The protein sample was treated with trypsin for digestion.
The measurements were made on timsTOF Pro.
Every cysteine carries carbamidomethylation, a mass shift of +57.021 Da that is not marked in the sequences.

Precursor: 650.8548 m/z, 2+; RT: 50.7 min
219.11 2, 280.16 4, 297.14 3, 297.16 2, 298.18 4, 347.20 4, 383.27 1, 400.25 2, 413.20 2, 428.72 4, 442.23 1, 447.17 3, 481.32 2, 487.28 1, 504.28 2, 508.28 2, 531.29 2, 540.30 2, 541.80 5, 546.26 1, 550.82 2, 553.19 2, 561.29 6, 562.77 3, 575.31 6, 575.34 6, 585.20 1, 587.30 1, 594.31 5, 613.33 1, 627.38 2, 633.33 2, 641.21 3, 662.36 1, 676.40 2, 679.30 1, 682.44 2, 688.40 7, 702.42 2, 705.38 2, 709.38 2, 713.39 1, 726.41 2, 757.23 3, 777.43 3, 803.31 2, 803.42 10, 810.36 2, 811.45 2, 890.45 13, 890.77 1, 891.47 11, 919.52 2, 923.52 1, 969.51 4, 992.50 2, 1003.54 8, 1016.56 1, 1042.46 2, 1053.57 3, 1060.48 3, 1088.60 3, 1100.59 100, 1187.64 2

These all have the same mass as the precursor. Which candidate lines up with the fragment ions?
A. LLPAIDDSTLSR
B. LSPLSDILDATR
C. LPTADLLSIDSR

Choose B, LSPLSDILDATR.

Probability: 99%
Annotation: 1100.59 -> y10; 890.45 -> y8; 803.42 -> y7; 1003.54 -> y9; 688.40 -> y6; 575.31 -> y5; 541.80 -> y10-H2O(2+); 594.31 -> y11(2+); 347.20 -> y3; 298.18 -> b3; 280.16 -> b3-H2O; 413.20 -> internal PLSD; 1187.64 -> y11; 726.41 -> b7; 613.33 -> b6